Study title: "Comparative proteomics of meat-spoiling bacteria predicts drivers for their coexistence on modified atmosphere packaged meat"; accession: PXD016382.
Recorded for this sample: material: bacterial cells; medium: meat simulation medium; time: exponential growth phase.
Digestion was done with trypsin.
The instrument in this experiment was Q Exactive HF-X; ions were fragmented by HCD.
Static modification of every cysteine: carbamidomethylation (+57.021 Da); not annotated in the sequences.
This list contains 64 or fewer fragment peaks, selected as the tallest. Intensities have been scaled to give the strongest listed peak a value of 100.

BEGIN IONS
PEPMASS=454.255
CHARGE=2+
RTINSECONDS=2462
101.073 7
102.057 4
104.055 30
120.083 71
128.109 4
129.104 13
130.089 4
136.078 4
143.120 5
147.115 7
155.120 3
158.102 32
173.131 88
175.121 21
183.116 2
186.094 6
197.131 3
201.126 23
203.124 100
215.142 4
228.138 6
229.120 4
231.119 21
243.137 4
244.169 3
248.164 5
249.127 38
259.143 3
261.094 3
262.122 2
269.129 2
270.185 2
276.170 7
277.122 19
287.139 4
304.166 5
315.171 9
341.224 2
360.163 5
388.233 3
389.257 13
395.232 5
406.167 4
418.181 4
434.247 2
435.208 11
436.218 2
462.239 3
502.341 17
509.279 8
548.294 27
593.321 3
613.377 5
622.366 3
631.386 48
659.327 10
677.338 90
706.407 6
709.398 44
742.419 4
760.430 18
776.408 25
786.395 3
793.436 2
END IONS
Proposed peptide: FQ(+0.98)ELITR
Estimated confidence: confident
Alternatives: none found
Mods: deamidation on Q2
Elemental formula: C41H66N10O13
Theoretical neutral mass: 906.4811 Da
Matched intensity: 29%
Bonds covered: 6 of 6
Order taken from the database: none
Fragment ions: 120.083: immonium F; 631.386: y5+; 249.127: a2+; 175.121: y1+; 277.122: b2+; 760.430: y6+; 502.341: y4+; 389.257: y3+; 276.170: y2+; 613.377: y5-H2O+; 102.057: immonium E; 406.167: b3+; 742.419: y6-H2O+; 259.143: y2-NH3+